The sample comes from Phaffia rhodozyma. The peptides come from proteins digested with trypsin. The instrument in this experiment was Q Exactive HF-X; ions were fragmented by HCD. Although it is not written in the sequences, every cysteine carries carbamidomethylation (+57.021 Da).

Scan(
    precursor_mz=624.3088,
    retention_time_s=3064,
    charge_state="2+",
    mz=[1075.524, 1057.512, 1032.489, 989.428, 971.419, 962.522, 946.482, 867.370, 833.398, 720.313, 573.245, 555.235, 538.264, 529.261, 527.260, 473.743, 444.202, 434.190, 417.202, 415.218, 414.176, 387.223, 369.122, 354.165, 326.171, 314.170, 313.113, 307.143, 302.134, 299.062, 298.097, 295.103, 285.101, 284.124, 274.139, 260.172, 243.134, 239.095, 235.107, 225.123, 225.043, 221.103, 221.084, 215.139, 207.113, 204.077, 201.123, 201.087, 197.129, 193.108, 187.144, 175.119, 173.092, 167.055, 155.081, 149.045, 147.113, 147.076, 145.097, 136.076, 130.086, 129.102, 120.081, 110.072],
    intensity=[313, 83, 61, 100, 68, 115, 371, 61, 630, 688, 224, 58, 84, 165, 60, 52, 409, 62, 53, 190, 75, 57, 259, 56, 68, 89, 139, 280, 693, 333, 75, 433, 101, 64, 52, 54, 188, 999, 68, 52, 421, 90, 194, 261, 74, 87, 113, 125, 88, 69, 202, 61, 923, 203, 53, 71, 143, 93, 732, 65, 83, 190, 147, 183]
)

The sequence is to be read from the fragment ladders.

The precursor appears at m/z 624.3088 with charge 2+; its neutral mass is 1246.603 Da.

Reading the y ions from the C-terminus, with water plus a proton (19.018) as the start:
y1 147.113: +128.095 = K
y2 307.143: +160.030 = C(+57.02)
y3 444.202: +137.059 = H
y4 573.245: +129.043 = E
y5 720.313: +147.068 = F
y6 833.398: +113.085 = L/I
y7 946.482: +113.084 = L/I
y8 1075.524: +129.042 = E
MH+ exceeds the last y ion by 172.09, corresponding to perhaps A + T (order unknown)

Stepping through the b ions from the N-terminus, beginning from a proton (1.007):
b2 173.092: +172.085 = perhaps A + T (order unknown)
b3 302.134: +129.042 = E
b4 415.218: +113.084 = L/I

From these steps alone: [172.085]ELLFEHCK. L stands for leucine or isoleucine, which have the same mass.

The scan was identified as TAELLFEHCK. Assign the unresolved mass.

TA accounts for the 172.085 gap (calc. 172.085).
Calculated mass 1246.602 Da; observed 1246.603 Da.

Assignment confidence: 0.99
Assigned peaks: {"147.113": "y(1)", "307.143": "y(2)", "444.202": "y(3)", "573.245": "y(4)", "720.313": "y(5)", "833.398": "y(6)", "417.202": "y(6)++", "946.482": "y(7)", "473.743": "y(7)++", "1075.524": "y(8)", "538.264": "y(8)++", "173.092": "b(2)", "302.134": "b(3)", "415.218": "b(4)", "129.102": "y(1)-H2O", "130.086": "y(1)-NH3", "555.235": "y(4)-H2O", "1057.512": "y(8)-H2O", "529.261": "y(8)-H2O++", "155.081": "b(2)-H2O", "284.124": "b(3)-H2O", "145.097": "a(2)", "274.139": "a(3)", "387.223": "a(4)", "201.087": "int AE", "215.139": "int EL-CO", "225.123": "int EL-H2O", "243.134": "int EL", "298.097": "int HC", "314.170": "int AEL", "414.176": "int FEH", "527.260": "int LFEH", "110.072": "H immonium", "120.081": "F immonium"}